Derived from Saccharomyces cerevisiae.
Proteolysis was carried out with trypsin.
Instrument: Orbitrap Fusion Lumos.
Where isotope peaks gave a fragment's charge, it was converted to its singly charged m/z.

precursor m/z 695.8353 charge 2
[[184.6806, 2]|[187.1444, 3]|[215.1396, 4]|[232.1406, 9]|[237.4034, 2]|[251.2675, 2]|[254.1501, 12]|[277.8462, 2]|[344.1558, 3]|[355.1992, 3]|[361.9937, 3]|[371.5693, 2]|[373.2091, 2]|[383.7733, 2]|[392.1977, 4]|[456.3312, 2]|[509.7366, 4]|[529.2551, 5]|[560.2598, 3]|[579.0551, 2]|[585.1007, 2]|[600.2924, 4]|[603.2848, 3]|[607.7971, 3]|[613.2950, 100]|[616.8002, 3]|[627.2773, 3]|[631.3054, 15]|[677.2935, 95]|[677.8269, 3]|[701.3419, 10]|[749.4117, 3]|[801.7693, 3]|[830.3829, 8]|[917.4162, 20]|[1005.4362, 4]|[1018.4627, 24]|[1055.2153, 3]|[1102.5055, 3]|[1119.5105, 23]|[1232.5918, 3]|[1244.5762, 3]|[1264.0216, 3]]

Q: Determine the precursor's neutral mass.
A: With 1.00728 as the proton mass, (m/z − 1.00728) × 2 = 1389.656 Da.

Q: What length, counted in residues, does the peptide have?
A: Length: 13 residues.

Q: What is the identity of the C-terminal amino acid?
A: K (lysine).

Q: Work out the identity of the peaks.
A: 392.1977 y3 +NMK | 529.2551 y4 +H | 600.2924 y5 +A | 701.3419 y6 +T | 830.3829 y7 +E | 917.4162 y8 +S | 1018.4627 y9 +T | 509.7366 y9++ | 1119.5105 y10 +T | 560.2598 y10++ | 1232.5918 y11 +L | 616.8002 y11++ | 373.2091 b4 | 607.7971 y11-H2O++ | 254.1501 b3-H2O | 355.1992 b4-H2O

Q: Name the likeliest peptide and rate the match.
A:
1. GTLTTSETAHNMK | 99%